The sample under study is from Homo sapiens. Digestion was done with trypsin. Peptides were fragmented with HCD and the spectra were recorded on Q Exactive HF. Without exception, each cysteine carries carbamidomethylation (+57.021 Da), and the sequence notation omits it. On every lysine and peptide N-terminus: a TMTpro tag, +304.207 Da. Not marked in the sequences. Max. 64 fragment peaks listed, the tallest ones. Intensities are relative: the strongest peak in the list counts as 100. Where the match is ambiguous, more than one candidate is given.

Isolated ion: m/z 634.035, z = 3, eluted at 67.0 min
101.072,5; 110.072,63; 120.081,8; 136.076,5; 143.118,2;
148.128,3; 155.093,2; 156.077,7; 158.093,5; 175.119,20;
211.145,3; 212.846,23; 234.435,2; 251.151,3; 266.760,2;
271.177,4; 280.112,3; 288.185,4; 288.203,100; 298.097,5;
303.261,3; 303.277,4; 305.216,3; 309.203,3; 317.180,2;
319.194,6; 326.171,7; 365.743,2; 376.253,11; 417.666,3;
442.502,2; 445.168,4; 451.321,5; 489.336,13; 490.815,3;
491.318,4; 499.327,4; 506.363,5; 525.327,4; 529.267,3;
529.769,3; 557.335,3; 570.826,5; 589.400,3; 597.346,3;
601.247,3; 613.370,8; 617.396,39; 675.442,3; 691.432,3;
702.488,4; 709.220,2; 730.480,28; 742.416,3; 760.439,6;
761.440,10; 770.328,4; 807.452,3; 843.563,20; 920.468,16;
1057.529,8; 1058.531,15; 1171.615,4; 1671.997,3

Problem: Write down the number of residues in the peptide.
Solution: It has 13 residues.

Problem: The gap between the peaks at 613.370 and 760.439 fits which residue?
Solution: The observed gap, 147.069, agrees with the residue mass of phenylalanine (F), 147.068.

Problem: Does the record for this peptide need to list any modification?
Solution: Modifications to report: none.

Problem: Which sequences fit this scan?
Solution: ALQLLHCFPLDIR, very high

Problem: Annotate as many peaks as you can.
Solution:
  101.072 Imm-Q
  110.072 Imm-H
  120.081 Imm-F
  158.093 y1-NH3
  175.119 y1
  211.145 int PL
  251.151 int LH
  271.177 y2-NH3
  288.203 y2
  298.097 int HC
  305.216 intact tag
  326.171 int PLD
  376.253 b1
  445.168 int HCF
  489.336 b2
  490.815 b6++
  491.318 b6++ 13C
  529.267 y8++
  529.769 y8++ 13C
  570.826 b7++
  589.400 a3
  613.370 y5
  617.396 b3
  702.488 a4
  730.480 b4
  760.439 y6
  843.563 b5
  920.468 y7
  1057.529 y8

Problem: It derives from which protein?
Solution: Ubiquitin-like modifier-activating enzyme 6 (UBA6, A0AVT1), residues 715 to 727.

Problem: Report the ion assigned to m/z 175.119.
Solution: The peak at m/z 175.119 is the ion y1, which here means the last residue (R), charge 1+.

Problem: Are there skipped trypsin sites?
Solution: No missed sites.

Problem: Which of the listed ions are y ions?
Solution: y1, y2, y5, y6, y7 and y8.